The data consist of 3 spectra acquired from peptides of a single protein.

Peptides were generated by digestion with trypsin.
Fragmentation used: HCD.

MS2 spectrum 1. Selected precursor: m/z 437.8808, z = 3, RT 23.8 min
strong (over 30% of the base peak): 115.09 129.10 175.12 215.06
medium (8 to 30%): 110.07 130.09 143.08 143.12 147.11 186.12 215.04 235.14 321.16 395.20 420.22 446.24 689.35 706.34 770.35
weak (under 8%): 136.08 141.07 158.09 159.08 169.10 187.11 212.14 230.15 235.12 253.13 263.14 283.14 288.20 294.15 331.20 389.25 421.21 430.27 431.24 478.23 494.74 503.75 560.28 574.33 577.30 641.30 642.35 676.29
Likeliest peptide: AAVDGKEM(ox)VTM(ox)K
Estimated confidence: confident, 99%
Assignments: a2 115.09, y1-H2O 129.10, y1-NH3 130.09, b2 143.08, y1 147.11, y2-CH4SO 230.15, b6-NH3^2 263.14, y2 294.15, y5^2 321.16, y3-CH4SO 331.20, y3 395.20, y4-CH4SO 430.27, y8-CH4SO^2 446.24, y8^2 478.23, y5-CH4SO 577.30, y5 641.30, y6-CH4SO 706.34, y6 770.35

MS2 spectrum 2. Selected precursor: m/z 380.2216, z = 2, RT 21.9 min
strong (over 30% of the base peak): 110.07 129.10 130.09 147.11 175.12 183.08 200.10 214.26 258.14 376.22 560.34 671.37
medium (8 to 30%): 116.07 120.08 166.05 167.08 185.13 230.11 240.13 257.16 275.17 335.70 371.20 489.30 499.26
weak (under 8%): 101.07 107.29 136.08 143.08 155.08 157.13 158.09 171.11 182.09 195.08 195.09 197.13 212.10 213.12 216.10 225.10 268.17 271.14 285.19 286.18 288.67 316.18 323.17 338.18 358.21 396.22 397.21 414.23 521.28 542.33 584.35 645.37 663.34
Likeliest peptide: AQALTQK
Estimated confidence: confident, 99%
Assignments: Imm-Q 101.07, y1-H2O 129.10, y1-NH3 130.09, y1 147.11, internal AL-CO 157.13, b2-H2O 182.09, b2-NH3 183.08, internal AL 185.13, b2 200.10, internal TQ-H2O 212.10, internal TQ 230.11, y2-H2O 257.16, y2-NH3 258.14, internal ALT-H2O 268.17, b3 271.14, y2 275.17, internal ALT 286.18, y6-H2O^2 335.70, y3-H2O 358.21, y3 376.22, internal QALT 414.23, y4 489.30, y5-H2O 542.33, y5 560.34, y6-NH3 671.37

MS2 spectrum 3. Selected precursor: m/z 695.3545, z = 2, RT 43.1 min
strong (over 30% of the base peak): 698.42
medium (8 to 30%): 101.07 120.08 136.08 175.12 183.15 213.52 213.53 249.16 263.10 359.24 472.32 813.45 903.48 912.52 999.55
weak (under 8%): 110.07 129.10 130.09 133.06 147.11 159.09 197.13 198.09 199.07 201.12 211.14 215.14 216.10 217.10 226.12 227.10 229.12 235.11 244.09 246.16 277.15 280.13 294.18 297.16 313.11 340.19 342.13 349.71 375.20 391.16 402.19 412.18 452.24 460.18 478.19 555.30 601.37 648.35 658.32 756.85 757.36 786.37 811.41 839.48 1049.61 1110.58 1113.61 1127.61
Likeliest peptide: FDQSVDPEIIAR
Estimated confidence: confident, 99%
Assignments: Imm-Q 101.07, Imm-F 120.08, y1 175.12, internal QS-H2O 198.09, internal QS 216.10, internal PE 227.10, a2 235.11, internal DQ 244.09, y2 246.16, b2 263.10, internal PEI 340.19, internal DPE 342.13, y6^2 349.71, y3 359.24, b3 391.16, b4-H2O 460.18, y4 472.32, b4 478.19, y10-H2O^2 555.30, y5 601.37, y6 698.42, y7 813.45, y8 912.52, y9 999.55, y10-NH3 1110.58, y10 1127.61

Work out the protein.
ATP-dependent zinc metalloprotease YME1L1 (YME1L1, Q96TA2, Homo sapiens).

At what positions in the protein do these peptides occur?
AQALTQK (279-285), FDQSVDPEIIAR (525-536), AAVDGKEMVTMK (557-568).

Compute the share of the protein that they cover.
Coverage 4% (31/773 residues).